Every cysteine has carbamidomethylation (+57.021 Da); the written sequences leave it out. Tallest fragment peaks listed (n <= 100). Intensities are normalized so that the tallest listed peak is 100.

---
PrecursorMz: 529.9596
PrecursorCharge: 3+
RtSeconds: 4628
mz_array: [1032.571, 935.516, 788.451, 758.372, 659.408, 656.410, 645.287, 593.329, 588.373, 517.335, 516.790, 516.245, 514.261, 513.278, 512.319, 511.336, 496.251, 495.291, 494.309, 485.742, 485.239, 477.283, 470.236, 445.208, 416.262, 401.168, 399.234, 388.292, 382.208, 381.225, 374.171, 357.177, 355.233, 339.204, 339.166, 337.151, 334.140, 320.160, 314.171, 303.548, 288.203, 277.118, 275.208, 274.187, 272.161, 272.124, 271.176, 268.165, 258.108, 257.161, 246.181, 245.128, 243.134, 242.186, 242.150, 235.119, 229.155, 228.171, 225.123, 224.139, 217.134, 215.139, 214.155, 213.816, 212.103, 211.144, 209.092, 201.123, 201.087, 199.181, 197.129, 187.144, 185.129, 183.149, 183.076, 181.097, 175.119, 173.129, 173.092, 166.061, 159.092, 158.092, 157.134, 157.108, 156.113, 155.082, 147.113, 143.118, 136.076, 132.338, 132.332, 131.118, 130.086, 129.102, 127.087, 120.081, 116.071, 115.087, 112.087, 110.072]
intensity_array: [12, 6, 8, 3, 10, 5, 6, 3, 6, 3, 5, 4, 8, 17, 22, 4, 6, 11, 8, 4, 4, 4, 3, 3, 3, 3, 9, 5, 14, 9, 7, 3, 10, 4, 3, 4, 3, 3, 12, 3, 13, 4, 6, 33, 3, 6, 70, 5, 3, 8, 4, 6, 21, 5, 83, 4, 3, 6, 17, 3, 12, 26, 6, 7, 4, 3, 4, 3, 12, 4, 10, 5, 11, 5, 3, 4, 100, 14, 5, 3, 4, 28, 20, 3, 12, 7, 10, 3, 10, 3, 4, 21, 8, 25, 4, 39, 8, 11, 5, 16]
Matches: {"LEALEPFEAAEIKK": 0.99}
Formula: C73H118N16O23 | Theoretical neutral mass: 1586.8556 Da | Mass error: +0.9 ppm | Protein match: Glutamate--tRNA ligase (gltX, P67021) | Protein positions: 418-431 | Residues whose order the peaks leave open: L1-E2, L4-E5
Assignments: 120.081: imm. F, 129.102: y1-18, 130.086: y1-17, 147.113: y1, 215.139: a2, 225.123: b2-18, 243.134: b2, 275.208: y2, 314.171: b3, 388.292: y3, 516.790: y9^2+, 517.335: y4, 588.373: y5, 659.408: y6, 788.451: y7, 935.516: y8, 1032.571: y9

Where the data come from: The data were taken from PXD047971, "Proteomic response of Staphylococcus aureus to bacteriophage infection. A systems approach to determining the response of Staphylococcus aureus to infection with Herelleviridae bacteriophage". The sample material stems from Staphylococcus aureus. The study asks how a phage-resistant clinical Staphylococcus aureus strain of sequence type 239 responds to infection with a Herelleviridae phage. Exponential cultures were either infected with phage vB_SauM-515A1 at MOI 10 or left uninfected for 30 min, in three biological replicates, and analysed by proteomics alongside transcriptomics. Conditions of this sample: strain: SA191REV (sequence type 239); material: cells; medium: LB. Protease: trypsin. MS instrument: Q Exactive HF.